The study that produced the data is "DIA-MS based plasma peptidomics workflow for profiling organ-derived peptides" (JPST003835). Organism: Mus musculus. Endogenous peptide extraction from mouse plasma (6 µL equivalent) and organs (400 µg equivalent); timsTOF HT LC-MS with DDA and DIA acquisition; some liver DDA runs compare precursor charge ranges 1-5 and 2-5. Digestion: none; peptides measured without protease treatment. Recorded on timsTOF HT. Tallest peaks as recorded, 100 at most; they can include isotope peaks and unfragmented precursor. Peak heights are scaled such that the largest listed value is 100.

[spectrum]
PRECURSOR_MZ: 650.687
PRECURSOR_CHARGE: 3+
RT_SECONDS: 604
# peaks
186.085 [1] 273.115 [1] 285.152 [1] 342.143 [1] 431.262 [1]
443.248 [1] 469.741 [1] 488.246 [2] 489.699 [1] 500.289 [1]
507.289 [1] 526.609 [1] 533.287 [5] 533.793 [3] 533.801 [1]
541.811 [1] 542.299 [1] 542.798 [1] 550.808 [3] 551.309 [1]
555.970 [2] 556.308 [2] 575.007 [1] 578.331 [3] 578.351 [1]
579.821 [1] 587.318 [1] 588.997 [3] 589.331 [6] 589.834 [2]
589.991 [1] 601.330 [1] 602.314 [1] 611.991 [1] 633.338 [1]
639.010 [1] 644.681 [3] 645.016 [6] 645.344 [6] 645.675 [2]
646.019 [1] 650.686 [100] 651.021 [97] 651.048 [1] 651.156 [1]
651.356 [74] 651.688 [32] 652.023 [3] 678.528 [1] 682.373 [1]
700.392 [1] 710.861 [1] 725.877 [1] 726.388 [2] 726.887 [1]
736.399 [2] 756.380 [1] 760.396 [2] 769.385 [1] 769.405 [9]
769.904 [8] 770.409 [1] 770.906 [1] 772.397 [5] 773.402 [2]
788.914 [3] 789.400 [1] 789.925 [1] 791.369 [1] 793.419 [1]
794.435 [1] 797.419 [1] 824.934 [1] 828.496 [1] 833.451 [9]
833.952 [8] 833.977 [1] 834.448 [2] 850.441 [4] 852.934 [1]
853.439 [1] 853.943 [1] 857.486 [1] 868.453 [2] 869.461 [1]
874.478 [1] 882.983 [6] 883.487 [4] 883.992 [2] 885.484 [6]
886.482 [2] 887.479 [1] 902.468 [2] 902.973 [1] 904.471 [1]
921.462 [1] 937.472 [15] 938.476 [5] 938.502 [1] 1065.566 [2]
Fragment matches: y4 at 431.262, y5 +F at 578.331, y7 +SA at 736.399, y8 +G at 793.419, y9 +G at 850.441, y10 +S at 937.472, y11 +K at 1065.566, y11^2 at 533.287, y14^2 +GQL at 682.373, y15^2 +S at 725.877, y16^2 +S at 769.405, y17^2 +K at 833.451, y17^3 at 555.970, y18^2 +V at 882.983, b2 +GQ at 186.085, b3 +V at 285.152, b5 +KS at 500.289, b6 +S at 587.318, b8 +GQ at 772.397, b9 +L at 885.484, b9^2 at 443.248, b10^2 +K at 507.289, b11^2 +S at 550.808, b16^2 at 760.396, b17^2 +G at 788.914, b18^2 +Q at 852.934, b19^2 +V at 902.468, y17-17^2 at 824.934, y18-17^2 at 874.478, y19-17^2 at 938.502, b9-17 at 868.453, b11-18^2 at 541.811, b11-17^2 at 542.299, a9 at 857.486, precursor-18^3 at 644.681, precursor-17^3 at 645.016, precursor^3 at 650.686, y11^2 isotope at 533.793, b11^2 isotope at 551.309, y17^3 isotope at 556.308, precursor^3 isotope at 651.021, precursor^3 2nd isotope at 651.356, precursor^3 3rd isotope at 651.688, y16^2 isotope at 769.904, y16^2 2nd isotope at 770.409, y16^2 3rd isotope at 770.906, b8 isotope at 773.402, y17^2 isotope at 833.952, y17^2 2nd isotope at 834.448, b18^2 isotope at 853.439, b18^2 2nd isotope at 853.943, b9-17 isotope at 869.461, y18^2 isotope at 883.487, y18^2 2nd isotope at 883.992, b9 isotope at 886.482, b9 2nd isotope at 887.479, b19^2 isotope at 902.973, y10 isotope at 938.476
Best hit: GQVKSSGQLKSGGSAFGQVK - very strong
PTMs: none
Elemental formula: C83H140N26O28
Share of listed intensity explained: 89%
Cleavages seen: 16 of 19
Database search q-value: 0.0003
Measured neutral mass: 1949.039 Da
Residues whose order the peaks leave open: G1-Q2, G7-Q8, S14-A15